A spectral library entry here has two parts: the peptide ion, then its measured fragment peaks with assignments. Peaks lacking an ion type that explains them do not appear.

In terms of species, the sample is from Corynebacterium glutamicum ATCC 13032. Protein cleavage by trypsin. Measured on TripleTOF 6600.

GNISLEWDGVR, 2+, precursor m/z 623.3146
155.04 201 b2-NH3
158.09 999 y1-NH3
172.07 282 b2
175.12 519 y1
268.13 293 b3-NH3
331.21 846 y3
615.29 203 y5-NH3
632.31 237 y5
761.37 564 y6
961.49 651 y8
Assignment confidence: 99%

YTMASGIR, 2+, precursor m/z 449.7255
104.05 126 immonium M
112.09 34 immonium R-NH3
136.08 999 immonium Y
158.09 118 y1-NH3
175.12 242 y1
203.09 66 internal MA
237.12 247 a2
247.11 128 b2-H2O
265.12 32 b2
271.18 101 y2-NH3
288.20 43 y2
290.12 32 internal MAS
328.20 72 y3-NH3
345.22 49 y3
415.23 82 y4-NH3
432.25 195 y4
485.28 51 y5-H2O
486.27 53 y5-NH3
503.29 384 y5
616.32 25 y6-H2O
617.30 50 y6-NH3
634.33 507 y6
717.38 35 y7-H2O
735.38 250 y7
Assignment confidence: 99%

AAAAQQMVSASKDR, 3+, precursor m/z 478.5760
104.05 152 immonium M
115.09 511 a2
143.08 869 b2
175.12 646 y1
214.12 304 b3
332.18 68 y6(2+)
505.27 321 y4
576.31 253 y5
645.33 169 y6-H2O
663.34 999 y6
744.39 85 y7-H2O
762.40 524 y7
875.43 85 y8-H2O
893.45 859 y8
1004.50 150 y9-NH3
1021.52 118 y9
Assignment confidence: 99%